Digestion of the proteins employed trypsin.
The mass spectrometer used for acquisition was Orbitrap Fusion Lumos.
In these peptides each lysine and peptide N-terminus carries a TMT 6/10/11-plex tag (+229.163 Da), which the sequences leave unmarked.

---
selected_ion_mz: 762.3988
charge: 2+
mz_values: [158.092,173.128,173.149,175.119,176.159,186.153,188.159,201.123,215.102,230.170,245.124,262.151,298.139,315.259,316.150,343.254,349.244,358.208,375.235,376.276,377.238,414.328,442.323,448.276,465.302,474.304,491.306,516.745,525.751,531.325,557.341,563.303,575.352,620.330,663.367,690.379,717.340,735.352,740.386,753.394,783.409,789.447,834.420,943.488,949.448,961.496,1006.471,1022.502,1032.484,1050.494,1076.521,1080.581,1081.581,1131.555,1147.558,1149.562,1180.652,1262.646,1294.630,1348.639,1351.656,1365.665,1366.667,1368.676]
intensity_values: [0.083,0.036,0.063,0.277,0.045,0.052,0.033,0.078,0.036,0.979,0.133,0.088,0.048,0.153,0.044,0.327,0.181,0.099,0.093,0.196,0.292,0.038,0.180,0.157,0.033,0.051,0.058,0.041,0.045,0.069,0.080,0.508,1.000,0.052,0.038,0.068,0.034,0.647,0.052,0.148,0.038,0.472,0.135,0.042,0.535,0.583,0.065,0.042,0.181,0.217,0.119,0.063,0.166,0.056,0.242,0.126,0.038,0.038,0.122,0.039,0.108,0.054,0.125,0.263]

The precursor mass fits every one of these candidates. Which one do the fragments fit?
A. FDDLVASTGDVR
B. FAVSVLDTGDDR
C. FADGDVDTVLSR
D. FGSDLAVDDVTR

Choose C, FADGDVDTVLSR. For the b and y ions, the match counts are 3 for A, 5 for B, 20 for C and 5 for D.

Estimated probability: 99%
Peak annotations:
- 175.12: y1
- 262.15: y2
- 375.24: y3
- 474.30: y4
- 575.35: y5
- 690.38: y6
- 789.45: y7
- 961.50: y9
- 1076.52: y10
- 1147.56: y11
- 377.24: b1
- 448.28: b2
- 563.30: b3
- 620.33: b4
- 735.35: b5
- 834.42: b6
- 949.45: b7
- 1050.49: b8
- 1149.56: b9
- 1262.65: b10
- 158.09: y1-17
- 245.12: y2-17
- 358.21: y3-17
- 557.34: y5-18
- 943.49: y9-18
- 717.34: b5-18
- 1032.48: b8-18
- 1131.56: b9-18
- 349.24: a1
- 1022.50: a8
- 753.39: p-18^2
- 173.13: int(TV-28)
- 201.12: int(TV)
- 215.10: int(DV)
- 298.14: int(VDT-18)
- 316.15: int(VDT)
- 230.17: tag ion